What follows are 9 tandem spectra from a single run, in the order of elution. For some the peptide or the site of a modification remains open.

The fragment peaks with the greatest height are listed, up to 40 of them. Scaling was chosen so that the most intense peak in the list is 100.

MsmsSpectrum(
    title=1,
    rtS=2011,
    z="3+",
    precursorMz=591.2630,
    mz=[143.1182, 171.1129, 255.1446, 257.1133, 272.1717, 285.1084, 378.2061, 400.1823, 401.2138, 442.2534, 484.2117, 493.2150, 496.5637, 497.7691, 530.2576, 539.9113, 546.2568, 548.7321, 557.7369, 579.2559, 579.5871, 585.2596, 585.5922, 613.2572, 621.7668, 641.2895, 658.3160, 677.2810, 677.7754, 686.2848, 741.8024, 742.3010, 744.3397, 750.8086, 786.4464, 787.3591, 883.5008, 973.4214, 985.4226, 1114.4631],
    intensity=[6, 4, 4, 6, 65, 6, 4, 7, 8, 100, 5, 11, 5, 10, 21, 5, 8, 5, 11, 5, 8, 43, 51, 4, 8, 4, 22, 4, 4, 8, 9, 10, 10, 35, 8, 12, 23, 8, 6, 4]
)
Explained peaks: 272.1717 y2 +PR, 401.2138 y3 +E, 530.2576 y4 +E, 658.3160 y5 +Q, 787.3591 y6 +E, 973.4214 y8 +GE, 744.3397 y12^2+, 496.5637 y12^3+, 285.1084 b2 +[Delta:H(2)C(2)]-EE, 400.1823 b6^2+, 985.4226 b8 +GE, 493.2150 b8^2+, 1114.4631 b9 +E, 557.7369 b9^2+, 621.7668 b10^2+ +Q, 686.2848 b11^2+ +E, 750.8086 b12^2+ +E, 255.1446 y2-NH3, 641.2895 y5-NH3, 484.2117 b8-H2O^2+, 548.7321 b9-H2O^2+, 613.2572 b10-NH3^2+, 677.2810 b11-H2O^2+, 677.7754 b11-NH3^2+, 741.8024 b12-H2O^2+, 742.3010 b12-NH3^2+, 257.1133 a2, 585.2596 parent-H2O^3+, 585.5922 parent-NH3^3+
Best candidate: [Delta:H(2)C(2)]-EEDRKDGEEQEEPR (prob. 85%)
Calculated monoisotopic mass: 1770.7656 Da
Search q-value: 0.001
Taxon: Homo sapiens

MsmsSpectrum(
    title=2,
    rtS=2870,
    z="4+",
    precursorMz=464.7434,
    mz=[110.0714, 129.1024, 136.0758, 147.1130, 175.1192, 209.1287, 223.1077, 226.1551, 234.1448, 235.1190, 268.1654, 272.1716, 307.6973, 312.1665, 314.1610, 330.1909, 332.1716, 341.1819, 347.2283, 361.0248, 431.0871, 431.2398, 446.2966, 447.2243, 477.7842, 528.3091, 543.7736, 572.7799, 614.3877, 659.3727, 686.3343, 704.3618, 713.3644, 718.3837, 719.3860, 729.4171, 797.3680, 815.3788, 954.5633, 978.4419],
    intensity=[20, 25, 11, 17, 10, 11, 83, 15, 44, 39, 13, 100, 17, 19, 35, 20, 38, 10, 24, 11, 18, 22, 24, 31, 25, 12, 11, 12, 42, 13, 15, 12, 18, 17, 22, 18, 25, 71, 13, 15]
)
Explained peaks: 147.1130 y1 +K, 234.1448 y2 +S, 347.2283 y3 +I, 446.2966 y4 +V, 614.3877 y6 +PA, 307.6973 y6^2+, 729.4171 y7 +D, 954.5633 y9 +PK, 477.7842 y9^2+, 528.3091 y10^2+ +T, 713.3644 y14^2+, 235.1190 b2 +HP, 332.1716 b3 +P, 431.2398 b4 +V, 129.1024 y1-H2O, 704.3618 y14-H2O^2+, 314.1610 b3-H2O, 226.1551 internal PK, 268.1654 internal PAV, 341.1819 internal PKD, 110.0714 imm H
Best candidate: HPPVE[Dehydrated]SGDTPKDPAVISK (prob. 35%); HPPVESGD[Dehydrated]TPKDPAVISK (prob. 30%); HPPVES[Dehydrated]GDTPKDPAVISK (prob. 25%)
Too few site-determining ions to place the modification firmly.
Taxon: Homo sapiens

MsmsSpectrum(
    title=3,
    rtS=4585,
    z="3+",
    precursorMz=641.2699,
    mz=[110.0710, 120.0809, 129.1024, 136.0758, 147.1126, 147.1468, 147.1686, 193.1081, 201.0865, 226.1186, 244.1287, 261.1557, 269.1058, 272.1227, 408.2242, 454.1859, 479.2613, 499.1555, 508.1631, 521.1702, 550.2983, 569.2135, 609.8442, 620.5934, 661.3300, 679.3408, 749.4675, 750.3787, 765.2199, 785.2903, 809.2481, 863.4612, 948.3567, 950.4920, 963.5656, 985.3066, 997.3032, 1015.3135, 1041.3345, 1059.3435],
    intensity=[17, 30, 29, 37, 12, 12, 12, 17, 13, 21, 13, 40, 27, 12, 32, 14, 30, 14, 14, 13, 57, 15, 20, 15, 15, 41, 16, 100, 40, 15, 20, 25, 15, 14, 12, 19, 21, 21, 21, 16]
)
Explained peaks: 147.1126 y1 +K, 261.1557 y2 +N, 408.2242 y3 +F, 479.2613 y4 +A, 550.2983 y5 +A, 679.3408 y6 +E, 750.3787 y7 +A, 863.4612 y8 +I, 950.4920 y9 +S, 269.1058 b2 +HM, 454.1859 b4 +NA, 569.2135 b5 +D, 809.2481 b7 +TD[Cation:Al], 1059.3435 b9 +YS, 129.1024 y1-H2O, 244.1287 y2-NH3, 661.3300 y6-H2O, 1041.3345 b9-H2O, 521.1702 b9-H2O^2+, 201.0865 internal AE, 272.1227 internal AEA, 110.0710 imm H, 120.0809 imm F, 136.0758 imm Y
Best candidate: HMNADTDYSIAEAAFNK with an aluminium ion in place of three protons (+23.958 Da); the site is not settled (prob. 90%)
Taxon: Escherichia coli

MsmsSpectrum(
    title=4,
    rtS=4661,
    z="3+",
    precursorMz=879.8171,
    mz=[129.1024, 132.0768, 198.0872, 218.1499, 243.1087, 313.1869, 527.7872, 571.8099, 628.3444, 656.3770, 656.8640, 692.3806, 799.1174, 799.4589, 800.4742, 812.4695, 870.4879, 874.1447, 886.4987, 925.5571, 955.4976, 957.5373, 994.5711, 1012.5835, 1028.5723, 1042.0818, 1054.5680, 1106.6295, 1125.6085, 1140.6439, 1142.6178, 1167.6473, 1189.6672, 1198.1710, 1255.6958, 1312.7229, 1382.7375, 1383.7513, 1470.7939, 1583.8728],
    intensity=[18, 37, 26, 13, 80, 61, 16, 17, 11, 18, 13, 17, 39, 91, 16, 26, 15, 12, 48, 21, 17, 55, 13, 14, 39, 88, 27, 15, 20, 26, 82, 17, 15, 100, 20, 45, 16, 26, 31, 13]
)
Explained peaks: 218.1499 y2 +AK, 799.4589 y7, 886.4987 y8 +S, 957.5373 y9 +A, 1028.5723 y10 +A, 1142.6178 y11 +N, 571.8099 y11^2+, 1255.6958 y12 +I, 1312.7229 y13 +G, 656.8640 y13^2+, 1383.7513 y14 +A, 692.3806 y14^2+, 1470.7939 y15 +S, 1583.8728 y16 +L, 870.4879 y18^2+ +GV, 1042.0818 y21^2+ +PFV, 1198.1710 y24^2+ +PSK, 799.1174 y24^3+, 243.1087 b2 +[Carbamidomethyl]-GQ, 955.4976 b9, 1054.5680 b10 +V, 527.7872 b10^2+, 1167.6473 b11 +L, 1382.7375 b14 +SAG, 129.1024 y1-H2O, 1140.6439 y23-H2O^2+, 1189.6672 y24-NH3^2+, 874.1447 parent-NH3^3+, 313.1869 internal PSK, 656.3770 internal PSKPFV
Best candidate: [Carbamidomethyl]-GQPSKPFVGVLSAGINAASPNKELAK (prob. 70%)

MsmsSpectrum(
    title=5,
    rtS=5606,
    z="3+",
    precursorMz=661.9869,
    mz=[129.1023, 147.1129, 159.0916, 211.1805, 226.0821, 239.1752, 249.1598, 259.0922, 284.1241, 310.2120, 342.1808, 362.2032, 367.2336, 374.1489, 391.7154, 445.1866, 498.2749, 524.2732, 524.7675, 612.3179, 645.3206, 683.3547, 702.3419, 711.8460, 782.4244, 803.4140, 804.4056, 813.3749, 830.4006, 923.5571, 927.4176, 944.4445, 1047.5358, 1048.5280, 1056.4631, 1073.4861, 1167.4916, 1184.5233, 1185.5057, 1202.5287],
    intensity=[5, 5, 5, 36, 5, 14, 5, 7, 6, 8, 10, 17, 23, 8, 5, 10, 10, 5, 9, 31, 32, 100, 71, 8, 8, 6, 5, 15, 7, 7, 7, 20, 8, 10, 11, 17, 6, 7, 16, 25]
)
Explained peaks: 147.1129 y1 +K, 362.2032 y3 +SQ, 645.3206 y6 +PGE, 702.3419 y7 +G, 830.4006 y8 +Q, 944.4445 y9 +N, 1073.4861 y10 +E, 1202.5287 y11 +E, 239.1752 b2 +[Delta:H(2)C(2)]-VI, 310.2120 b3 +A, 367.2336 b4 +G, 498.2749 b5 +M, 612.3179 b6 +N, 683.3547 b7 +A, 782.4244 b8 +V, 129.1023 y1-H2O, 813.3749 y8-NH3, 927.4176 y9-NH3, 1056.4631 y10-NH3, 1184.5233 y11-H2O, 1185.5057 y11-NH3, 211.1805 a2, 259.0922 internal EE, 284.1241 internal PGE, 374.1489 internal AGMN
Best candidate: [Delta:H(2)C(2)]-VIAGMNAVEENQGPGESQK (prob. 85%)
Calculated monoisotopic mass: 1982.9368 Da
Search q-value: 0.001
Taxon: Homo sapiens

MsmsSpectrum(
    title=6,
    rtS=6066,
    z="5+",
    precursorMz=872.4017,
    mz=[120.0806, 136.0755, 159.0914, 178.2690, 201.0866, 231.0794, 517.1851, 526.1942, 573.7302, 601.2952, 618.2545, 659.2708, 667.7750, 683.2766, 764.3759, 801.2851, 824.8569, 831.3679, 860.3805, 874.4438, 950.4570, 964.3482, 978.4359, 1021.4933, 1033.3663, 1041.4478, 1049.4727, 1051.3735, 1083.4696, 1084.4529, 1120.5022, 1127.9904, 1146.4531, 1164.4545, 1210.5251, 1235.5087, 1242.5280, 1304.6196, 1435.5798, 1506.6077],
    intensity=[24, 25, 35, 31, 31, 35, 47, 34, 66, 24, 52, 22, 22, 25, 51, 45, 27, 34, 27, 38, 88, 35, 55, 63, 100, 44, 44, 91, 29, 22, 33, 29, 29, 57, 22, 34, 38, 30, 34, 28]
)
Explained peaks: 764.3759 y7, 950.4570 y8 +W, 1021.4933 y9 +A, 1304.6196 y11 +PW, 824.8569 b14^2+, 860.3805 b15^2+ +A, 659.2708 b11-H2O^2+, 120.0806 imm F, 136.0755 imm Y, 159.0914 imm W
Best candidate: NK[Acetyl]HM[Oxidation]NADTDYSIAEAAFNKGETAMTINGPWAWSNIDTSK (prob. 20%); [Acetyl]-NKHM[Oxidation]NADTDYSIAEAAFNKGETAMTINGPWAWSNIDTSK (prob. 10%)
Too few site-determining ions to place the modification firmly.

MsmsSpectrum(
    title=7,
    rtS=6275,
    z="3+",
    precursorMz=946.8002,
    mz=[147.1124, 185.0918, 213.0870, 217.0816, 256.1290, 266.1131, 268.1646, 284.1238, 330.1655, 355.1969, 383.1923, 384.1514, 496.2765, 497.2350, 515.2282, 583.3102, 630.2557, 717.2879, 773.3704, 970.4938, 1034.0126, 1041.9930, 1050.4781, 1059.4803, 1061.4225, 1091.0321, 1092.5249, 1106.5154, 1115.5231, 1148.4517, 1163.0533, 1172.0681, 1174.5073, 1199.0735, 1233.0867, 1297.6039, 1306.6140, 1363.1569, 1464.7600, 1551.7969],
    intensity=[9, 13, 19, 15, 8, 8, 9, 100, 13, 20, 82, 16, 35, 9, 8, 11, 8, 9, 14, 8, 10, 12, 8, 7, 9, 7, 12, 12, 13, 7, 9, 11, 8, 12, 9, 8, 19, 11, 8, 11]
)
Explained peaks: no ion series assigned
Best candidate: no peptide assigned

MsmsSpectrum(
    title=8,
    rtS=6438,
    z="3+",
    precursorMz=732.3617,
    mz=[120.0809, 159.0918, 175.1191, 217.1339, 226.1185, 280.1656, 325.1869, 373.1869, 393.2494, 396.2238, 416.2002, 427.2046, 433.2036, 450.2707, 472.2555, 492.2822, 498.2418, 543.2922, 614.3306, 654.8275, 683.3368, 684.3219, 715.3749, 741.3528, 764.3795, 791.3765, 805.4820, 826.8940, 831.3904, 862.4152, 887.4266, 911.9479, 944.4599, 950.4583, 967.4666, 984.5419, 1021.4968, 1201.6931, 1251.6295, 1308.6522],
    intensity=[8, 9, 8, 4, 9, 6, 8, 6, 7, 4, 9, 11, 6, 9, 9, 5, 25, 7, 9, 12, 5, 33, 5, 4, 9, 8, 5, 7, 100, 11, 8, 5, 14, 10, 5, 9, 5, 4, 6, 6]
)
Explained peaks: 175.1191 y1 +R, 427.2046 y3 +HD, 498.2418 y4 +A, 684.3219 y5 +W, 831.3904 y6 +F, 416.2002 y6^2+, 1251.6295 y10, 1308.6522 y11 +G, 654.8275 y11^2+, 791.3765 y14^2+ +TGD, 826.8940 y15^2+ +A, 862.4152 y16^2+ +A, 911.9479 y17^2+ +V, 683.3368 y19^3+ +PQ, 373.1869 b3 +FPQ, 472.2555 b4 +V, 543.2922 b5 +A, 614.3306 b6 +A, 715.3749 b7 +T, 887.4266 b9 +GD, 967.4666 y18-NH3^2+, 217.1339 a2, 226.1185 internal PQ, 325.1869 internal PQV, 396.2238 internal PQVA, 120.0809 imm F, 159.0918 imm W
Best candidate: FPQVAATGDGPD[Dehydrated]IIFWAHDR (prob. 85%)
Calculated monoisotopic mass: 2194.0596 Da
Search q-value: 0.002
Taxon: Escherichia coli

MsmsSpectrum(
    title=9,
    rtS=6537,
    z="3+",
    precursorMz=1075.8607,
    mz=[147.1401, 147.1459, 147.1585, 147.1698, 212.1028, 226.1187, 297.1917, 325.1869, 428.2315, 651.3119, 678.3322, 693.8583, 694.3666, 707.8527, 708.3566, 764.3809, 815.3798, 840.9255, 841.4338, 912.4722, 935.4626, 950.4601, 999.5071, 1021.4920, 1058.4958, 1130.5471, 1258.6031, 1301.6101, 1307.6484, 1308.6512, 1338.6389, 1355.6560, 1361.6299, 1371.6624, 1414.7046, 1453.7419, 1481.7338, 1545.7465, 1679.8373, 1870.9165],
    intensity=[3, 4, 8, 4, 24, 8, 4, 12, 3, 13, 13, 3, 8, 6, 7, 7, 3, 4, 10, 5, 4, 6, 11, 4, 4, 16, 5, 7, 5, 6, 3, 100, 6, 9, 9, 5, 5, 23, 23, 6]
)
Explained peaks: 694.3666 y5, 841.4338 y6 +F, 912.4722 y7 +A, 999.5071 y8 +S, 1130.5471 y9 +M, 1258.6031 y10 +Q, 1355.6560 y11 +P, 678.3322 y11^2+, 1679.8373 y14 +PNI, 1870.9165 b17, 1338.6389 y11-NH3, 212.1028 internal PN, 226.1187 internal PQ, 325.1869 internal PNI
Best candidate: [Acetyl]-IAATM[Oxidation]ENAQKGEIMPNIPQMSAFWYAVR (prob. 20%); IAATM[Oxidation]ENAQK[Acetyl]GEIMPNIPQMSAFWYAVR (prob. 10%)
Too few site-determining ions to place the modification firmly.

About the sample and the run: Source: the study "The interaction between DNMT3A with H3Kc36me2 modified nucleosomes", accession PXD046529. Sample: Homo sapiens. The sample: material: recombinant DNMT3A1 (1-427) in complex with H3Kc36me2 nucleosomes; treatment: EDC/sulfo-NHS cross-linking; extract: gel bands above DNMT3A1 1-427, tryptic digest. The proteins underwent trypsin digestion. Instrument | Orbitrap Fusion Lumos.